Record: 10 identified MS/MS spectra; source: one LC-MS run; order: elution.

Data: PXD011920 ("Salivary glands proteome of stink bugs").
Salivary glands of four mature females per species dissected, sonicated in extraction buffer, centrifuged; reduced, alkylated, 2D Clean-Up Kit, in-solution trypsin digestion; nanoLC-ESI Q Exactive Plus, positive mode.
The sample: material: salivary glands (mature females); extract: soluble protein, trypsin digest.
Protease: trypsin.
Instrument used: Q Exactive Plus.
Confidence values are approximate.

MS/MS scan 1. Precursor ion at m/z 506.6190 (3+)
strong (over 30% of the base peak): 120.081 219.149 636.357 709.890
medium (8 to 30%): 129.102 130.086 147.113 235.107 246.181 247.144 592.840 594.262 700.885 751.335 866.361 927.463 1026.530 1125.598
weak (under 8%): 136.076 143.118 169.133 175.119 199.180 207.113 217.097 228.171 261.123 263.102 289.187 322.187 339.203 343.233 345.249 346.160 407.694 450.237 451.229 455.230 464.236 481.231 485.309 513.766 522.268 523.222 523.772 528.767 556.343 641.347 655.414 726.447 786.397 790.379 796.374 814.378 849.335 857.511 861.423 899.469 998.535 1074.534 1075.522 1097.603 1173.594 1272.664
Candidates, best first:
#1 VFSGNRPTNSIVVK, confident
Annotated peaks: 120.081: imm. F | 129.102: y1-H2O+ | 130.086: y1-NH3+ | 147.113: y1+ | 207.113: int FS-CO | 217.097: int FS-H2O | 219.149: a2+ | 228.171: y2-H2O+ | 235.107: int FS | 246.181: y2+ | 247.144: b2+ | 345.249: y3+ | 592.840: y11++ | 636.357: y12++ | 700.885: y13-H2O++ | 709.890: y13++ | 857.511: y8+ | 1173.594: b11+ | 1272.664: b12+

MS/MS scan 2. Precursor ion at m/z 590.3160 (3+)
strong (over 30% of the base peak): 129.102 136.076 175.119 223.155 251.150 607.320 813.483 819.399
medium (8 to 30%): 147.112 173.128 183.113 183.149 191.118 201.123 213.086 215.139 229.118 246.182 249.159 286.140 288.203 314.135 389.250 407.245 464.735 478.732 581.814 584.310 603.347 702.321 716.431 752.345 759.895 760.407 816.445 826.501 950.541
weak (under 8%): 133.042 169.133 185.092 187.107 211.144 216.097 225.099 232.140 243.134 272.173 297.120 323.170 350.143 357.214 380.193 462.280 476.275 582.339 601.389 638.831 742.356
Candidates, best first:
#1 HLEINPDHPIVDTLR, confident
Annotated peaks: 175.119: y1+ | 183.149: int PI-CO | 185.092: int PD-CO | 211.144: int PI | 213.086: int PD | 215.139: int TL | 223.155: a2+ | 243.134: int LE | 251.150: b2+ | 288.203: y2+ | 380.193: b3+ | 389.250: y3+ | 407.245: y7++ | 478.732: b8++ | 581.814: y10++ | 584.310: p-H2O+++ | 603.347: y5+ | 607.320: b5+ | 638.831: y11++ | 716.431: y6+ | 759.895: y13++ | 813.483: y7+ | 816.445: y14++ | 819.399: b7+ | 950.541: y8+

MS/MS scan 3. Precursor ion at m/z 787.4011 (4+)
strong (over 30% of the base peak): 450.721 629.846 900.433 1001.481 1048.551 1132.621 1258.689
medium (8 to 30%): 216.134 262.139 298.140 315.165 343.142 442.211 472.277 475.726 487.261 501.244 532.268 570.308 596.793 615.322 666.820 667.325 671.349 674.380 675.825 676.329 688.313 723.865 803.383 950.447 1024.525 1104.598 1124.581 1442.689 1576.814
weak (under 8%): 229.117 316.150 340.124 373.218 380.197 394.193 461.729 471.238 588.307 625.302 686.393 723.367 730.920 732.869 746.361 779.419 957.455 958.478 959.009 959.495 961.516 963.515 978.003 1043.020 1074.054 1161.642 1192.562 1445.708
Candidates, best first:
#1 ALNDHHVYLEGTLLKPNMVTPGMQNPTR, confident
Annotated peaks: 343.142: int PNM | 373.218: y3+ | 394.193: b7++ | 442.211: y8-NH3++ | 450.721: y8++ | 471.238: int KPNM | 475.726: b8++ | 487.261: y4+ | 501.244: y9++ | 532.268: b9++ | 596.793: b10++ | 615.322: y5+ | 625.302: b11++ | 666.820: b12-H2O++ | 667.325: b12-H2O++ isotope | 675.825: b12++ | 676.329: b12++ isotope | 688.313: b6+ | 723.367: b13-H2O++ | 746.361: y6+ | 803.383: y7+ | 900.433: y8+ | 950.447: b8+ | 978.003: y18++ | 1001.481: y9+ | 1192.562: b10+ | 1442.689: y13+ | 1445.708: b13-H2O+ | 1576.814: b14+

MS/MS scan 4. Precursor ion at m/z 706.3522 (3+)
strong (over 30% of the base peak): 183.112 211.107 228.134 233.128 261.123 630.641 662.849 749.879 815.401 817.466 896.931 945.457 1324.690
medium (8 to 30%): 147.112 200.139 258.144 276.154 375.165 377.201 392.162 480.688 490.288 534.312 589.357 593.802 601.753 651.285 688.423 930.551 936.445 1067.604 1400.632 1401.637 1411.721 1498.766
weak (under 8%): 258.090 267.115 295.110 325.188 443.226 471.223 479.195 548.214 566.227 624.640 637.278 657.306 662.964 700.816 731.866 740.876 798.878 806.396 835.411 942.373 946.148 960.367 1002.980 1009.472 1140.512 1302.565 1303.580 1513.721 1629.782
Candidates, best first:
#1 INPYMSSPC(cam)HIEVVLTEK, confident
Annotated peaks: 147.112: y1+ | 200.139: a2+ | 211.107: b2-NH3+ | 228.134: b2+ | 233.128: int PY-CO | 258.090: int PC(cam) | 258.144: y2-H2O+ | 261.123: int PY | 267.115: int YM-CO | 276.154: y2+ | 295.110: int YM | 325.188: b3+ | 375.165: int NPY | 377.201: y3+ | 392.162: int PYM | 471.223: b4-NH3+ | 479.195: int PYMS | 490.288: y4+ | 534.312: y9++ | 566.227: int PYMSS | 589.357: y5+ | 630.641: y16+++ | 637.278: int PC(cam)HIE | 662.849: y11++ | 688.423: y6+ | 740.876: y13-H2O++ | 749.879: y13++ | 806.396: y14-H2O++ | 815.401: y14++ | 817.466: y7+ | 896.931: y15++ | 930.551: y8+ | 936.445: y16-H2O++ | 945.457: y16++ | 1067.604: y9+ | 1324.690: y11+ | 1411.721: y12+ | 1498.766: y13+ | 1629.782: y14+

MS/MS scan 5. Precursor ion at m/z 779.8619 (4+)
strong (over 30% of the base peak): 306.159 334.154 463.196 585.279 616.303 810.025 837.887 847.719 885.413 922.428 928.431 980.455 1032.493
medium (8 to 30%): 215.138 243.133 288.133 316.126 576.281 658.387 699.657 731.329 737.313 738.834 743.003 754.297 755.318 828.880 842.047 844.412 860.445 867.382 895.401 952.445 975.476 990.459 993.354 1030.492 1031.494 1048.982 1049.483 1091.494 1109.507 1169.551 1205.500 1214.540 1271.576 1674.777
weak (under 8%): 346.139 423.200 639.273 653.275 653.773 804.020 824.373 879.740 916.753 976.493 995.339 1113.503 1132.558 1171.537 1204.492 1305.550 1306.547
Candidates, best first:
#1 FWEIISDEHGIDPTGSYHGDSDLQLER, confident
Annotated peaks: 215.138: int EI-CO | 243.133: int EI | 288.133: int WE-CO | 306.159: a2+ | 316.126: int WE | 334.154: b2+ | 423.200: int HGID | 463.196: b3+ | 576.281: b4+ | 585.279: y10++ | 658.387: y5+ | 699.657: y19+++ | 738.834: y13++ | 810.025: y22+++ | 828.880: y15-H2O++ | 837.887: y15++ | 847.719: y23+++ | 860.445: y7+ | 885.413: y24+++ | 895.401: y16++ | 928.431: y25+++ | 975.476: y8+ | 980.455: y18++ | 990.459: y26+++ | 1032.493: y9+ | 1048.982: y19++ | 1049.483: y19++ isotope | 1113.503: y20++ | 1169.551: y10+ | 1214.540: b10+ | 1674.777: y15+

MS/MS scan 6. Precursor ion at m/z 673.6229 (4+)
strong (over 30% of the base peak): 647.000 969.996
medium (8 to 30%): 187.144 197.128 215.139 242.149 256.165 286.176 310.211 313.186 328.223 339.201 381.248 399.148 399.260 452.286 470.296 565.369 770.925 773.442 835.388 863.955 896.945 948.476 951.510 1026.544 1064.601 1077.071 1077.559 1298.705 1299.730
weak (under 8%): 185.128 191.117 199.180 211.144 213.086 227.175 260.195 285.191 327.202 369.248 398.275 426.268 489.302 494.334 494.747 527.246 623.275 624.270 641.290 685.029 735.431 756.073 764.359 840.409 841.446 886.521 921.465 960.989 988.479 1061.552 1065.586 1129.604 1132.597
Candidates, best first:
#1 AVAALLTIPDADKNPHLSEFVTQIK, confident
Annotated peaks: 185.128: int AL | 187.144: int LT-CO | 197.128: int LT-H2O | 199.180: int LL-CO | 211.144: int IP | 213.086: int PD | 215.139: int LT | 227.175: int LL | 242.149: b3+ | 256.165: int AAL | 260.195: y2+ | 285.191: a4+ | 286.176: y5-NH3++ | 310.211: int LLT-H2O | 313.186: b4+ | 328.223: int LLT | 369.248: int AALL | 398.275: a5+ | 399.148: int PDAD | 399.260: int ALLT | 426.268: b5+ | 489.302: y4+ | 527.246: int PDADK | 641.290: int PDADKN | 647.000: y17+++ | 735.431: y6+ | 756.073: y20+++ | 770.925: y13++ | 863.955: y15++ | 921.465: y16++ | 951.510: y8+ | 960.989: y17-H2O++ | 969.996: y17++ | 1026.544: y18++ | 1064.601: y9+ | 1077.071: y19++ | 1298.705: y11+

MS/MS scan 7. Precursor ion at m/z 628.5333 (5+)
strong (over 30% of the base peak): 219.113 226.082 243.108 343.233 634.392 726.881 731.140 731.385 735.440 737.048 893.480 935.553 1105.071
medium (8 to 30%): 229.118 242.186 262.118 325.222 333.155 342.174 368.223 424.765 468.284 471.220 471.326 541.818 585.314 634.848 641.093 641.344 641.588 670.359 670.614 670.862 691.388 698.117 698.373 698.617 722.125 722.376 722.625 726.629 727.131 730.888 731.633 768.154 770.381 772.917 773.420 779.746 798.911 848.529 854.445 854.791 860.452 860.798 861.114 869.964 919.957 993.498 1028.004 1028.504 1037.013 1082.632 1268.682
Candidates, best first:
#1 AFNQVEIKPEMIGHYLGEFSLTYKPVK, confident
Annotated peaks: 219.113: b2+ | 229.118: int VE | 242.186: int IK | 243.108: int NQ | 262.118: int FN | 325.222: y3-H2O+ | 333.155: b3+ | 342.174: int NQV | 343.233: y3+ | 368.223: y6++ | 424.765: y7++ | 468.284: y8++ | 471.220: int NQVE | 471.326: y4+ | 541.818: y9++ | 634.392: y5+ | 634.848: y11++ | 691.388: y12++ | 735.440: y6+ | 737.048: y19+++ | 772.917: y13++ | 773.420: y13++ isotope | 779.746: y20+++ | 848.529: y7+ | 860.452: y22+++ | 869.964: y15++ | 893.480: y23+++ | 935.553: y8+ | 1082.632: y9+ | 1105.071: y19++ | 1268.682: y11+

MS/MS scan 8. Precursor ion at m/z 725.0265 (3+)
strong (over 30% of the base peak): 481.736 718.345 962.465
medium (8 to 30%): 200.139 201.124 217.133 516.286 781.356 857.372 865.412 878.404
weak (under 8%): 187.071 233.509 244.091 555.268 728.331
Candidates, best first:
#1 LSGVSLSSDAFFPFSDNINR, fairly confident
Annotated peaks: 187.071: int DA | 201.124: b2+ | 481.736: y8++ | 516.286: y4+ | 555.268: y9++ | 718.345: y6+ | 865.412: y7+ | 962.465: y8+

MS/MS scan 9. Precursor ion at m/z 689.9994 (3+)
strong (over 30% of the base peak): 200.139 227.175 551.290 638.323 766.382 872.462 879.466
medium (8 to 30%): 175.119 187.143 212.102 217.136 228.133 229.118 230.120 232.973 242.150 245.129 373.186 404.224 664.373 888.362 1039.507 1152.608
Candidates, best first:
#1 TLQDEWDAVMLQSFTQR, fairly confident
Annotated peaks: 175.119: y1+ | 187.143: a2+ | 217.136: int ML-CO | 242.150: int LQ | 245.129: int ML | 373.186: int MLQ | 404.224: y3+ | 551.290: y4+ | 638.323: y5+ | 766.382: y6+ | 879.466: y7+ | 888.362: b7+

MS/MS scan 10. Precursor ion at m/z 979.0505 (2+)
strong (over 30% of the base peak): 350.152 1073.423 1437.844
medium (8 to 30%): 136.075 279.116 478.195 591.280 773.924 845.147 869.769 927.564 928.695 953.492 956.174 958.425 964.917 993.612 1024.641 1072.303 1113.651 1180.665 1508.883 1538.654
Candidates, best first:
#1 MFAVAPNLSVLLGEVIGAR, fairly confident
Annotated peaks: 279.116: b2+ | 350.152: b3+ | 927.564: y9+ | 1113.651: y11+ | 1437.844: y14+ | 1508.883: y15+